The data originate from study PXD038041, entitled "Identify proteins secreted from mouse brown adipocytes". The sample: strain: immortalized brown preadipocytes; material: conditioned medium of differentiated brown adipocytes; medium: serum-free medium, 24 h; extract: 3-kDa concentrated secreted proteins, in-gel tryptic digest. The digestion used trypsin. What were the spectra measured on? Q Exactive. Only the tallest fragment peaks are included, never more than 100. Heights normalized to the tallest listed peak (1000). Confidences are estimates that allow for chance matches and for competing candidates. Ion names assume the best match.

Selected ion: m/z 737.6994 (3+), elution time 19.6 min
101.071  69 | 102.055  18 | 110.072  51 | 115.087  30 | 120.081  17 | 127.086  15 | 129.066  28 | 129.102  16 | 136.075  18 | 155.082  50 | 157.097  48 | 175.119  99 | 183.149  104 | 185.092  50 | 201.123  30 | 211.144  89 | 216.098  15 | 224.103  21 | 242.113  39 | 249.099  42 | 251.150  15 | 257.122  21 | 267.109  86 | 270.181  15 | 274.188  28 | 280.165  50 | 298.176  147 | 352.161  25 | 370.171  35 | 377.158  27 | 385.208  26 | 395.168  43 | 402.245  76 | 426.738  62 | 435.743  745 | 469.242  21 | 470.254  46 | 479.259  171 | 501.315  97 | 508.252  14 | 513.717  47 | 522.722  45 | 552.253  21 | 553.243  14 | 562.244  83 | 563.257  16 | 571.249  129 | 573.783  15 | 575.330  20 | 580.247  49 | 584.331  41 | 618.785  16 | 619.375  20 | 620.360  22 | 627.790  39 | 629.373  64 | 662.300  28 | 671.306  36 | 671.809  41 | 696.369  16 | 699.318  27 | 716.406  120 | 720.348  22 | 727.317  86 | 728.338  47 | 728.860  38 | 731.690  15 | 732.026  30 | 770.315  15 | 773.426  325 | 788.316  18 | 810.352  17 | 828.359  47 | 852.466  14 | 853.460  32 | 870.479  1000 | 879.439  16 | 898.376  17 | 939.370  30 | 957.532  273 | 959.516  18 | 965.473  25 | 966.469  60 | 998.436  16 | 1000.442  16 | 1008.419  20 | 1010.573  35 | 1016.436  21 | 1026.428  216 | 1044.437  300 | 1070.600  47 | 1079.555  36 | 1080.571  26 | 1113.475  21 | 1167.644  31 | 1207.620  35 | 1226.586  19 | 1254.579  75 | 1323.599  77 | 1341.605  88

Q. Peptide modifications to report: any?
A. Negative.

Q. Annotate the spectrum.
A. 101.071 (a2) | 102.055 (imm(E)) | 110.072 (imm(H)) | 120.081 (imm(F)) | 127.086 (PG-CO internal) | 129.066 (b2) | 155.082 (PG internal) | 157.097 (SP-CO internal) | 175.119 (y1) | 183.149 (PL-CO internal) | 185.092 (SP internal) | 201.123 (LS internal) | 211.144 (PL internal) | 216.098 (SQ internal) | 224.103 (SPG-H2O internal) | 242.113 (SPG internal) | 257.122 (b3) | 274.188 (y2) | 280.165 (SPL-H2O internal) | 298.176 (SPL internal) | 370.171 (PGSQ internal) | 385.208 (SPLS internal) | 402.245 (y3) | 426.738 (y8-H2O++) | 435.743 (y8++) | 469.242 (PGSQV internal) | 470.254 (y9-H2O++) | 479.259 (y9++) | 501.315 (y4) | 513.717 (b10-H2O++) | 522.722 (b10++) | 552.253 (a6) | 571.249 (b11++) | 580.247 (b6) | 584.331 (y11++) | 618.785 (b12-H2O++) | 627.790 (b12++) | 629.373 (y5) | 662.300 (b13-H2O++) | 671.306 (b13++) | 671.809 (b13++ 13C) | 699.318 (a7) | 716.406 (y6) | 727.317 (b7) | 731.690 (p-H2O+++) | 732.026 (p-NH3+++) | 773.426 (y7) | 810.352 (b8-H2O) | 828.359 (b8) | 852.466 (y8-H2O) | 853.460 (y8-NH3) | 870.479 (y8) | 1016.436 (a10) | 1026.428 (b10-H2O) | 1044.437 (b10) | 1070.600 (y10) | 1167.644 (y11) | 1226.586 (a12) | 1254.579 (b12) | 1323.599 (b13-H2O) | 1341.605 (b13)

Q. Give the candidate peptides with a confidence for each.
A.
* GAQADHFTESPLSPGSQVQVR, probability 99%